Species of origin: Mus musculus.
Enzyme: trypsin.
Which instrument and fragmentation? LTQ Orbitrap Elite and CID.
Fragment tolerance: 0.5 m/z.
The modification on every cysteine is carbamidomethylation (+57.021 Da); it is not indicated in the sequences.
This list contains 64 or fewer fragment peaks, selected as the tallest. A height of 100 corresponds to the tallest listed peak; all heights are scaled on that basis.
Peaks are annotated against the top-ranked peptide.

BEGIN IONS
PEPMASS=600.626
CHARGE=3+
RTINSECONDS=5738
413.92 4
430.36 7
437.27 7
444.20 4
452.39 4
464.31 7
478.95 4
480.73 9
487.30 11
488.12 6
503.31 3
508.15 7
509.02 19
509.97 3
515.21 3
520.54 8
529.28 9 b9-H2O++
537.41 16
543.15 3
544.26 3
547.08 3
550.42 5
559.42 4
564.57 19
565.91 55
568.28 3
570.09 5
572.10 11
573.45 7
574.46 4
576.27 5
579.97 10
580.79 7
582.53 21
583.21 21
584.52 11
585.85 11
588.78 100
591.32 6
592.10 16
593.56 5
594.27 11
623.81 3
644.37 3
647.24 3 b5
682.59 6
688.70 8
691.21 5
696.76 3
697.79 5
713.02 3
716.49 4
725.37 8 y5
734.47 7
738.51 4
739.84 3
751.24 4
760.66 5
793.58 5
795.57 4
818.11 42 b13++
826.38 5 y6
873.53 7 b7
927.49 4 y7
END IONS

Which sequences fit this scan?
{"QFLEELLTTQCDRF": "strong"}

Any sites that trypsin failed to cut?
The sequence shows 1: after R13.

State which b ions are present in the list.
b5, b7 and b13.